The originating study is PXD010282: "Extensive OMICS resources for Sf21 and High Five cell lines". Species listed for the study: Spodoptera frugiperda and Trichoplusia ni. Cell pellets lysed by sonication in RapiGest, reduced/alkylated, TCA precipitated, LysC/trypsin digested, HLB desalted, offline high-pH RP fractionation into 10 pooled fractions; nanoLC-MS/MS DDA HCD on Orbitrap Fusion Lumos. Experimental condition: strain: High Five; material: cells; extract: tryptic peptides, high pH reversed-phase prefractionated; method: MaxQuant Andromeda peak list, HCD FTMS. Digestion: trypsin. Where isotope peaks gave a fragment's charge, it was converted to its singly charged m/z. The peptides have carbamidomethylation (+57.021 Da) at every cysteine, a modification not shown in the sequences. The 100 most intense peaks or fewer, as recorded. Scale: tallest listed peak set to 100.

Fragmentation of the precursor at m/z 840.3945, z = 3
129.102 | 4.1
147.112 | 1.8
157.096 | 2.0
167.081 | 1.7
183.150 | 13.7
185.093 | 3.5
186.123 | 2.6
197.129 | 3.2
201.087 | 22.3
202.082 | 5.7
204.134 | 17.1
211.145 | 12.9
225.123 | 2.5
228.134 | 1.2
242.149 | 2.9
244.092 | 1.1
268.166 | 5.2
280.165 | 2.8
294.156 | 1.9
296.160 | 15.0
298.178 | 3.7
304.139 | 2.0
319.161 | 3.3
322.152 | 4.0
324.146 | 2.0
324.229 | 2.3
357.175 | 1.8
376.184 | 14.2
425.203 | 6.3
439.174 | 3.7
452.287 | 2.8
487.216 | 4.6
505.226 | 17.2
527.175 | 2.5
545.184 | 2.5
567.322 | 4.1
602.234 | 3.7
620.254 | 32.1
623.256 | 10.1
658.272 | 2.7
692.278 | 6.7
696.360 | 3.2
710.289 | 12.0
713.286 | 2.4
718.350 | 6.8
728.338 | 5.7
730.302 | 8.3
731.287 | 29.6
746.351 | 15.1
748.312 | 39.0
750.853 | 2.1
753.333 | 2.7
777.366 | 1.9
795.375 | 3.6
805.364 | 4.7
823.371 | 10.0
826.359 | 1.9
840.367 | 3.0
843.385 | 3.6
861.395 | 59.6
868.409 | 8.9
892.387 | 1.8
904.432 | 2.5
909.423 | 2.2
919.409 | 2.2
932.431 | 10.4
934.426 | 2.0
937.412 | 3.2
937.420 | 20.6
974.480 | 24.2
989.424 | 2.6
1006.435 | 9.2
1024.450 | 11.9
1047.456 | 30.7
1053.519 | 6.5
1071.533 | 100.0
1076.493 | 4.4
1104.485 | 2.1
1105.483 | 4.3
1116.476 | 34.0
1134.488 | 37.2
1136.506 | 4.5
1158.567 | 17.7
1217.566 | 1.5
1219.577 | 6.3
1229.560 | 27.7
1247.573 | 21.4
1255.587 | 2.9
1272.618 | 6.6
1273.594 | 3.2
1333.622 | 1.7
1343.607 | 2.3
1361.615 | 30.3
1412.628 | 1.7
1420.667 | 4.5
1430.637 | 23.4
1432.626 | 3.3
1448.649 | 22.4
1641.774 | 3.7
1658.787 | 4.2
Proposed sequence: (-17.03)-QLAEPSHWDSLNSPLIQDEGDGK (0.99)
Mods: cyclisation to pyroglutamate on the N-terminus
Molecular formula: C109H163N29O40
Calculated mass: 2518.1612 Da
Intensity explained: 84%
Bonds covered: 19 of 22
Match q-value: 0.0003
Order not shown by the fragments: Q1-L2, P5-H7
Peak labels: 147.112 y1, 204.134 y2, 319.161 y3, 376.184 y4, 505.226 y5, 620.254 y6, 748.312 y7, 861.395 y8, 974.480 y9, 1071.533 y10, 1158.567 y11, 1272.618 y12, 225.123 b2, 296.160 b3, 425.203 b4, 746.351 b7, 932.431 b8, 1047.456 b9, 1134.488 b10, 1247.573 b11, 1361.615 b12, 1448.649 b13, 1658.787 b15, 129.102 y1-18, 186.123 y2-18, 487.216 y5-18, 730.302 y7-18, 731.287 y7-17, 843.385 y8-18, 1053.519 y10-18, 1255.587 y12-17, 728.338 b7-18, 1116.476 b10-18, 1229.560 b11-18, 1343.607 b12-18, 1430.637 b13-18, 197.129 a2, 268.166 a3, 718.350 a7, 904.432 a8, 1219.577 a11, 1333.622 a12, 157.096 int. PS-28, 167.081 int. PS-18, 183.150 int. PL-28, 185.093 int. PS, 201.087 int. AE, 202.082 int. NS, 211.145 int. PL, 228.134 int. LN, 242.149 int. IQ, 244.092 int. QD, 280.165 int. SPL-18, 298.178 int. SPL, 304.139 int. PSH-18, 322.152 int. PSH, 324.146 int. HW, 324.229 int. PLI, 357.175 int. IQD, 439.174 int. HWD, 452.287 int. PLIQ, 623.256 int. PSHWD, 696.360 int. PLIQDE, 710.289 int. PSHWDS